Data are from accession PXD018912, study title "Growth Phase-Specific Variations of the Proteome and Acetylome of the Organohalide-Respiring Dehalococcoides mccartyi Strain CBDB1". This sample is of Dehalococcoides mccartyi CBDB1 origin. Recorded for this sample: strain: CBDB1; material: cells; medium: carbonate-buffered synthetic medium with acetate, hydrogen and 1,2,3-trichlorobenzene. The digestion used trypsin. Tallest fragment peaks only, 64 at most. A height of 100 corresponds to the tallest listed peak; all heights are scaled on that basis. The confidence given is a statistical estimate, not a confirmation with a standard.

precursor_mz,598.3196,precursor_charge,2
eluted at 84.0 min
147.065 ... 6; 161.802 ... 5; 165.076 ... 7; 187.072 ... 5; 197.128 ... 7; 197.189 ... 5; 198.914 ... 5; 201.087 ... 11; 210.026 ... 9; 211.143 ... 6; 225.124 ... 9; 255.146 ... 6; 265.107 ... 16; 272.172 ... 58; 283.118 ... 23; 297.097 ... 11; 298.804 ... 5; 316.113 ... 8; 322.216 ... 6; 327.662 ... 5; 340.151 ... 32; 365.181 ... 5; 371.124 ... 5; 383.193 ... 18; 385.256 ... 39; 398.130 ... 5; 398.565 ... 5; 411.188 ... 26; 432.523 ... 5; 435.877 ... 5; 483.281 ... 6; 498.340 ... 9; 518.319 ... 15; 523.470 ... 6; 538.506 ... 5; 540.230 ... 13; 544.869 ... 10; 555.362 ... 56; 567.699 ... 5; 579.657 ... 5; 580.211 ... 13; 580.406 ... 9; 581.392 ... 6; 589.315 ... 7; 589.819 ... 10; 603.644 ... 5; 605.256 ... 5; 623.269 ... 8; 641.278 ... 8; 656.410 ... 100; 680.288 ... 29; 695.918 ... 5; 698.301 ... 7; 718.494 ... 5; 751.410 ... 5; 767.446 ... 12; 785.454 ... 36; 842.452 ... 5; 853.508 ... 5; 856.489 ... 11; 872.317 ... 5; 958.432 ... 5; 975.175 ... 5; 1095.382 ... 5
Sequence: [Gln->pyro-Glu]-QLDAETGLLPR
Certainty: 0.50
Next best: [Gln->pyro-Glu]-QLDAETGILPR - 0.50
I/L variants: identical fragment masses.
Ions assigned for the first candidate: 272.172 y2; 385.256 y3; 498.340 y4; 555.362 y5; 656.410 y6; 785.454 y7; 856.489 y8; 225.124 b2; 340.151 b3; 411.188 b4; 540.230 b5; 641.278 b6; 698.301 b7; 255.146 y2-NH3; 767.446 y7-H2O; 623.269 b6-H2O; 680.288 b7-H2O; 197.128 a2; 383.193 a4; 589.315 precursor-H2O++; 187.072 int. DA; 201.087 int. AE; 211.143 int. LP; 316.113 int. DAE; 589.819 precursor-H2O++ 13C